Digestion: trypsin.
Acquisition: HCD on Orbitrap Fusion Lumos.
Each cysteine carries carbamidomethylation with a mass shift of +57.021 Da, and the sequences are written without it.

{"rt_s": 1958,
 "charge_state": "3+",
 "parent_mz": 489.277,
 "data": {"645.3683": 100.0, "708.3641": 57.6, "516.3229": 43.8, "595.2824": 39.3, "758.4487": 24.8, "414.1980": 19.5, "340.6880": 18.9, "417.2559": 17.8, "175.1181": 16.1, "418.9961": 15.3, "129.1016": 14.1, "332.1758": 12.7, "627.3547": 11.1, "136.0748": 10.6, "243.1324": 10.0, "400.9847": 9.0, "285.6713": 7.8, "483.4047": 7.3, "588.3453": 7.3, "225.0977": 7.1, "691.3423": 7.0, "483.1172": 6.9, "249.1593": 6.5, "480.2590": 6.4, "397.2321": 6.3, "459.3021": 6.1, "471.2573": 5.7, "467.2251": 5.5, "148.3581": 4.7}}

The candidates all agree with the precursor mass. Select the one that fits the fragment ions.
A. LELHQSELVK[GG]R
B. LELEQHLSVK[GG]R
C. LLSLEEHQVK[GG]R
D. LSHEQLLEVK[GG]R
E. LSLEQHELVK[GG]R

Answer: D

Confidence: confident, 99%
Interpreted peaks: 175.12 [y1]; 225.10 [int(SH)]; 243.13 [int(LE)]; 417.26 [y2]; 467.23 [b4]; 471.26 [int(EVK[GG])]; 516.32 [y3]; 595.28 [b5]; 627.35 [y4-H2O]; 645.37 [y4]; 691.34 [b6-NH3]; 708.36 [b6]; 758.45 [y5]